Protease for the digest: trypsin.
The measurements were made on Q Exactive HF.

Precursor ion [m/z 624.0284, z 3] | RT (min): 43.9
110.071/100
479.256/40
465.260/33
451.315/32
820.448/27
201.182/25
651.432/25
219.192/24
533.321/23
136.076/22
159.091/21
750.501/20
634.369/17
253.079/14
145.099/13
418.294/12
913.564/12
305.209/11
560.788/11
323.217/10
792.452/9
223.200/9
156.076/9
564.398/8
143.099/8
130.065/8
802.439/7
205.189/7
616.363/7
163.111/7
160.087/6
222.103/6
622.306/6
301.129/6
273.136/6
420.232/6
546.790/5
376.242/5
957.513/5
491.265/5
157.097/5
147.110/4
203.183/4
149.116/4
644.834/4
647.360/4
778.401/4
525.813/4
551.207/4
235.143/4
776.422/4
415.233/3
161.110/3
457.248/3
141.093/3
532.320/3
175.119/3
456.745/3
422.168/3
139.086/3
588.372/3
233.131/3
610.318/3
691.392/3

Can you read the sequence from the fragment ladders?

The precursor m/z of 624.0284 at charge 3+ translates to a neutral mass of 1869.063 Da.

The y-ion series, read from the C-terminus, with a start of 19.018 (water plus a proton):
y1 451.315: +432.297 = K(+304.21)
y2 564.398: +113.083 = L/I
y3 651.432: +87.034 = S
y4 750.501: +99.069 = V
y5 913.564: +163.063 = Y
MH+ minus the last y ion: 956.51 = unidentified residues

Series: b; read from: N-terminus; start: a proton (1.007):
b1 418.294: +417.287 = L/I with the terminal +304.21
b2 533.321: +115.027 = D
b3 634.369: +101.048 = T
b4 820.448: +186.079 = W
b5 957.513: +137.065 = H

So the match is [+304.2054]-IDTWHYVSLK[+304.2054], and its mass works out to 1869.061 Da. Telling L from I takes more than these masses.

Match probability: 99%
Assignments: 451.315 (y1) | 564.398 (y2) | 651.432 (y3) | 750.501 (y4) | 913.564 (y5) | 525.813 (y6++) | 418.294 (b1) | 533.321 (b2) | 634.369 (b3) | 820.448 (b4) | 957.513 (b5) | 479.256 (b5++) | 560.788 (b6++) | 610.318 (b7++) | 616.363 (b3-H2O) | 802.439 (b4-H2O) | 644.834 (b8-H2O++) | 792.452 (a4) | 273.136 (internal-HY-CO) | 301.129 (internal-HY) | 110.071 (immonium H) | 136.076 (immonium Y) | 159.091 (immonium W) | 305.209 (whole tag)